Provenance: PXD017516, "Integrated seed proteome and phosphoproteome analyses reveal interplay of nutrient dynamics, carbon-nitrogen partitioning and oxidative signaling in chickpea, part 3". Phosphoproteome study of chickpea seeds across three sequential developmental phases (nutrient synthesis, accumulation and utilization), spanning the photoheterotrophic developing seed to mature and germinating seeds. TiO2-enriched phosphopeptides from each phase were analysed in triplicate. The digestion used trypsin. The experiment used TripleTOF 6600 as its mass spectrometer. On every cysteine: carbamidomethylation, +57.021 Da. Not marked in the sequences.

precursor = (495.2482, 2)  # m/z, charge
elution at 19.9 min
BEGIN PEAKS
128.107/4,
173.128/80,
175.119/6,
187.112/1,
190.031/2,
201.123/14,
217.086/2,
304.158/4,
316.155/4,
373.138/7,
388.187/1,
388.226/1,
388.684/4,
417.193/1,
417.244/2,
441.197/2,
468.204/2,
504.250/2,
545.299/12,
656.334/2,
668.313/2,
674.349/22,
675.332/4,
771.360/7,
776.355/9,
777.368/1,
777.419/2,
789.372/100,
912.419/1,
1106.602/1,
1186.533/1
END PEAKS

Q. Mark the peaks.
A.
y1 +R 175.119
y2 +E 304.158
y3 +L 417.244
y4 +Q 545.299
y5 +E 674.349
y6 +D 789.372
b2 +SI 201.123
b3 +D 316.155
y5-H2O 656.334
y6-H2O 771.360
b6-H2O 668.313
a2 173.128
internal DEQ 373.138

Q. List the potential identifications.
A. SIDEQLER
Match confidence: 0.99
Also possible: -

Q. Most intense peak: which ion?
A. m/z: 789.372 | Ion: y6 | Description: the last 6 residues (DEQLER), charge 1+

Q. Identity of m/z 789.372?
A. The ion at m/z 789.372 is y6, corresponding to the last 6 residues (DEQLER), charge 1+.